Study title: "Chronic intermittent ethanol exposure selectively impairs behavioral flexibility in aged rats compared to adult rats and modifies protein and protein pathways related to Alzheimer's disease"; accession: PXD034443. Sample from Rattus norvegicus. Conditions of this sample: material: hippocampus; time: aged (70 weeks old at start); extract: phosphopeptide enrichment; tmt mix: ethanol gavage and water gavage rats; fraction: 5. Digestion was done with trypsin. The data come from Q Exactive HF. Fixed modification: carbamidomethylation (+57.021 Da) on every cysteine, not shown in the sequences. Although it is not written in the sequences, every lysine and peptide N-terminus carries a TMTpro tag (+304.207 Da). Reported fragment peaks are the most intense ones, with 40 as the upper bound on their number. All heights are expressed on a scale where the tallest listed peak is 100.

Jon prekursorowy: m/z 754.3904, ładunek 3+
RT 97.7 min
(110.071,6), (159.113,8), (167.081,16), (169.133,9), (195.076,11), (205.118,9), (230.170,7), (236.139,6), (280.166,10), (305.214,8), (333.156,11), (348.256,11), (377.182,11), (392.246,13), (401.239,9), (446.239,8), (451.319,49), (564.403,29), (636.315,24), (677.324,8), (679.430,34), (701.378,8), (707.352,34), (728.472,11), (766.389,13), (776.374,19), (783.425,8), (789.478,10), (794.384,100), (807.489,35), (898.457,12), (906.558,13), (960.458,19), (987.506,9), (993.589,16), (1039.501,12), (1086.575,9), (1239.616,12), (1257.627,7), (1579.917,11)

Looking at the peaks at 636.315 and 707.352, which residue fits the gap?
The gap equals 71.037 and corresponds to alanine (A), which has a residue mass of 71.037.

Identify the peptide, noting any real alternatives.
DTDASPS(+79.97)PLSVQDLK (98%)

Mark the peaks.
b5 794.384
y1 451.319
y4 807.489
b4 707.352
y3 679.430
y2 564.403
b3 636.315
b7-H3PO4 960.458
b5-H2O 776.374
y6 993.589
y5 906.558
a5 766.389
a1 392.246
y4-H2O 789.478
tag ion 305.214
b10-H3PO4 1257.627

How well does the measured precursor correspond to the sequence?
That is an error of +0.4 ppm, since the calculated m/z is 754.3901.

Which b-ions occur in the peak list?
b3, b4 and b5.